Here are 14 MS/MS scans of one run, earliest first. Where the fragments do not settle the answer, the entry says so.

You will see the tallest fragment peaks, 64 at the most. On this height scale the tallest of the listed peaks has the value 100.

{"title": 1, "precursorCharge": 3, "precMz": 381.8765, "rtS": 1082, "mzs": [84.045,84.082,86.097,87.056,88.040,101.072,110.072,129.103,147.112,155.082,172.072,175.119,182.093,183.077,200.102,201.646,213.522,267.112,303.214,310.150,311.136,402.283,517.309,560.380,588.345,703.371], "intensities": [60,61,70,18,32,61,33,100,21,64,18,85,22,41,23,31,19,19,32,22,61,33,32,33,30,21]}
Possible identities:
1. QAQLDADVKR (firm, 99%)
Modifications: none
Molecular formula: C47H82N16O17
Observed mass: 1142.608 Da
Assigned peaks: y_1 = 175.119, imm(L/I) = 86.097, imm(K-NH3) = 84.082, b_3-NH3 = 311.136, a_1 = 101.072, imm(Q-NH3) = 84.045, b_2-NH3 = 183.077, y_3 = 402.283, imm(D) = 88.040, y_2 = 303.214, y_4 = 517.309, y_3++ = 201.646, y_5 = 588.345, b_2 = 200.102, b_3-H2O = 310.150, b_2-H2O = 182.093, y_6 = 703.371

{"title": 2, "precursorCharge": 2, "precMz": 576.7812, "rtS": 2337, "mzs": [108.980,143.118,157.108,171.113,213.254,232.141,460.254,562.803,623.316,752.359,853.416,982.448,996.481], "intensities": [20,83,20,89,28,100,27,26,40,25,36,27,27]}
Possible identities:
1. VAETEYIDGR (tentative, 50%)
2. VAETEYLDGR (tentative, 50%)
The I/L forms fit the peaks equally well.
Observed mass: 1151.548 Da
Assigned peaks (best match): y_2 = 232.141, b_2 = 171.113, a_2 = 143.118, y_5 = 623.316, y_4 = 460.254, y_8 = 982.448, y_6 = 752.359, y_1-H2O = 157.108

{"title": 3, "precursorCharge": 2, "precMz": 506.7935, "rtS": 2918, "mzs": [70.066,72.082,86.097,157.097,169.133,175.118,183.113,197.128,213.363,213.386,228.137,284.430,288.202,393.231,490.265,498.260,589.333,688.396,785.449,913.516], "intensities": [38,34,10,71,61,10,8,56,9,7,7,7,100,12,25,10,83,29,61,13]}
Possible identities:
1. VGAPVVSDIR (firm, 99%)
Modifications: none
Molecular formula: C44H77N13O14
Observed mass: 1011.572 Da
Assigned peaks: y_2 = 288.202, y_5 = 589.333, b_2 = 157.097, y_7 = 785.449, internal-PV-CO = 169.133, internal-PV = 197.128, imm(P) = 70.066, imm(V) = 72.082, y_6 = 688.396, y_4 = 490.265, y_9 = 913.516, y_7++ = 393.231, internal-PVVSD = 498.260, y_1 = 175.118, imm(L/I) = 86.097, b_3 = 228.137

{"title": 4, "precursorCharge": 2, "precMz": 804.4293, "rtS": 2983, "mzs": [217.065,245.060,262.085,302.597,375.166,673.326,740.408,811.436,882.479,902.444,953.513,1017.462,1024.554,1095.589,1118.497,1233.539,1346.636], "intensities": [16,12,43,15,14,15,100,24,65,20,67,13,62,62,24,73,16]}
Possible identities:
1. GIGEGVAAAAAPAPAQTR (good, 90%)
Modifications: none
Molecular formula: C68H114N22O23
Observed mass: 1606.844 Da
Assigned peaks: y_7 = 740.408, y_10 = 953.513, y_9 = 882.479, y_12 = 1095.589, y_11 = 1024.554, y_8 = 811.436

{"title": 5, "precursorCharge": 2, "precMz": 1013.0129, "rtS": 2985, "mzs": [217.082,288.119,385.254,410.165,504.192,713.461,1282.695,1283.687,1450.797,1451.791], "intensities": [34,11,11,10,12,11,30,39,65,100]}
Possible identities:
1. SESAEAPAPVEEDKVTPLR (good, 90%)
Modifications: none
Molecular formula: C86H141N23O33
Observed mass: 2024.011 Da
Assigned peaks: y_13 isotope = 1451.791, y_13 = 1450.797, b_2 = 217.082, y_11 = 1282.695, b_5 = 504.192, y_3 = 385.254, y_6 = 713.461, internal-ESA = 288.119

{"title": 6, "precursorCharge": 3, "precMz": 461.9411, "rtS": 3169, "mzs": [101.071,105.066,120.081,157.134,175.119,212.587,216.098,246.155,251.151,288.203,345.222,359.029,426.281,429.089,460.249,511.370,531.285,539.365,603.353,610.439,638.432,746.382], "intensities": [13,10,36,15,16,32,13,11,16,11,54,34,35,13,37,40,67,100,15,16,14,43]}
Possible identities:
1. RLVGIVSQADVAR (firm, 99%)
Modifications: none
Molecular formula: C59H106N20O18
Observed mass: 1382.801 Da
Assigned peaks: b_5 = 539.365, y_5 = 531.285, y_3 = 345.222, y_7 = 746.382, a_5 = 511.370, y_4 = 460.249, b_4 = 426.281, y_1 = 175.119, a_6 = 610.439, b_6 = 638.432, imm(Q) = 101.071, internal-SQ = 216.098, y_2 = 246.155

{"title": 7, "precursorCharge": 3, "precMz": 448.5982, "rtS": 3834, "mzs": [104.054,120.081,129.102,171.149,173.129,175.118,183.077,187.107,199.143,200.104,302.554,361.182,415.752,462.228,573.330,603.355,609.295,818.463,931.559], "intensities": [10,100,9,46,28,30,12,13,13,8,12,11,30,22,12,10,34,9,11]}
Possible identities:
1. VVTVDARPLFAR (good, 90%)
Modifications: none
Molecular formula: C61H102N18O16
Observed mass: 1342.773 Da
Assigned peaks: imm(F) = 120.081, a_2 = 171.149, y_1 = 175.118, y_7++ = 415.752, b_2 = 199.143, y_10++ = 573.330, y_5 = 603.355

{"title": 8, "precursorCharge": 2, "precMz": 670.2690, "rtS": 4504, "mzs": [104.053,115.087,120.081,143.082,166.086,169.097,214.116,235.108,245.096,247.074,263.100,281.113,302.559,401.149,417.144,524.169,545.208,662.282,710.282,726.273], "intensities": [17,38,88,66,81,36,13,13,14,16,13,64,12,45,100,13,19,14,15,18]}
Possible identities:
1. AAAPM[Oxidation]GDPSGGMDF (fair, 70%)
2. AAAPMGDPSGGM[Oxidation]DF (speculative, 20%)
The fragments leave the site open.
Observed mass: 1338.523 Da
Assigned peaks (best match): internal-PM[Oxidation]GD = 417.144, imm(F) = 120.081, y_1 = 166.086, b_2 = 143.082, y_2 = 281.113, a_2 = 115.087, internal-AP = 169.097, imm(M) = 104.053, internal-MD = 247.074, y_7 = 710.282, internal-PM[Oxidation] = 245.096, y_2-H2O = 263.100, b_3 = 214.116

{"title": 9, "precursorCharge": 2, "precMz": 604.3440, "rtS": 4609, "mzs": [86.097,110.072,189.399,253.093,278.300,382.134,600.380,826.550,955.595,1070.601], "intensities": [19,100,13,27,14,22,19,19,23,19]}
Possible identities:
1. HDELIAALVAR (good, 90%)
Modifications: none
Molecular formula: C53H90N16O16
Observed mass: 1206.673 Da
Assigned peaks: imm(H) = 110.072, b_2 = 253.093, y_9 = 955.595, b_3 = 382.134, y_6 = 600.380, imm(L/I) = 86.097, y_8 = 826.550, y_10 = 1070.601

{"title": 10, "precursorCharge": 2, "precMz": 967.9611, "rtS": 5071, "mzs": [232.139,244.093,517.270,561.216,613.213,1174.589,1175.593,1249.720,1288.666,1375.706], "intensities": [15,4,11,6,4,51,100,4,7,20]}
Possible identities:
1. TTDNESLPNMTTIGLDGR (tentative, 60%)
Observed mass: 1933.908 Da
Assigned peaks: y_11 = 1174.589, y_2 = 232.139, y_5 = 517.270, b_5 = 561.216

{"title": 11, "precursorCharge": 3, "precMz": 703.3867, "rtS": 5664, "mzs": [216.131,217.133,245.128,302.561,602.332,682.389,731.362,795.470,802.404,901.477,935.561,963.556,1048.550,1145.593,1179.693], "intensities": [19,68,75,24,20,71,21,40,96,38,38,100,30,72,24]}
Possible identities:
1. LSRPLDLPAPFVAEQDLAR (good, 90%)
Modifications: none
Molecular formula: C95H154N26O28
Observed mass: 2107.138 Da
Assigned peaks: b_9 = 963.556, y_7 = 802.404, internal-PF = 245.128, y_10 = 1145.593, b_6 = 682.389, internal-PF-CO = 217.133, b_7 = 795.470, a_9 = 935.561, y_8 = 901.477, y_9 = 1048.550, y_6 = 731.362, y_5 = 602.332

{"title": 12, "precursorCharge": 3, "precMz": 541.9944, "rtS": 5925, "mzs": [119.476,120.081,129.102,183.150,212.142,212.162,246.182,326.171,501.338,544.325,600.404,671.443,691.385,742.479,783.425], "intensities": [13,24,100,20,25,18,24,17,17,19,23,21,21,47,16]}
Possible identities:
1. LKPLDESVAAVAAIVK (good, 90%)
Modifications: none
Molecular formula: C74H130N18O22
Observed mass: 1622.961 Da
Assigned peaks: y_1-H2O = 129.102, y_8 = 742.479, y_2 = 246.182, y_6 = 600.404, y_7 = 671.443, internal-PLD = 326.171, y_5 = 501.338, b_7 = 783.425

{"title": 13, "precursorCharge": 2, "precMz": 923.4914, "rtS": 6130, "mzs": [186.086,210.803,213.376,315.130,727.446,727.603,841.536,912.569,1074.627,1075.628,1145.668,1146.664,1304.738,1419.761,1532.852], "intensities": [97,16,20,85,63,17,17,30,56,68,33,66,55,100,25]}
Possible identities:
1. NAEIDGTAYALPLIASAR (good, 90%)
Modifications: none
Molecular formula: C81H132N22O27
Observed mass: 1844.968 Da
Assigned peaks: b_2 = 186.086, b_3 = 315.130, y_10 isotope = 1075.628, y_7 = 727.446, y_10 = 1074.627, y_11 = 1145.668

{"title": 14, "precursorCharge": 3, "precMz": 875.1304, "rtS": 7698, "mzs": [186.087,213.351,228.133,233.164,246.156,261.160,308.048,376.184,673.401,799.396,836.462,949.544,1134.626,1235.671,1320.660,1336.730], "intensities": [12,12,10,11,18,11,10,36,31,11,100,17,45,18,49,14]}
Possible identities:
1. FLDINLSEAANVTTGQIYSQVIAR (good, 90%)
Modifications: none
Molecular formula: C116H187N31O38
Observed mass: 2622.369 Da
Assigned peaks: y_7 = 836.462, y_10 = 1134.626, b_3 = 376.184, y_6 = 673.401, y_11 = 1235.671, y_2 = 246.156, y_8 = 949.544, y_12 = 1336.730, internal-AN = 186.087, a_2 = 233.164, b_2 = 261.160, internal-IN = 228.133

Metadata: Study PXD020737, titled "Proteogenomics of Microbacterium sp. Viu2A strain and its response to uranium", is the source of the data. The specimen is from Microbacterium sp. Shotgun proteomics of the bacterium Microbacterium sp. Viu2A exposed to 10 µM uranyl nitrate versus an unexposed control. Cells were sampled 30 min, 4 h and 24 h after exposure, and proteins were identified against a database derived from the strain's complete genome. Sample details: strain: Viu2A. Digested with trypsin. Spectrometer: Q Exactive HF.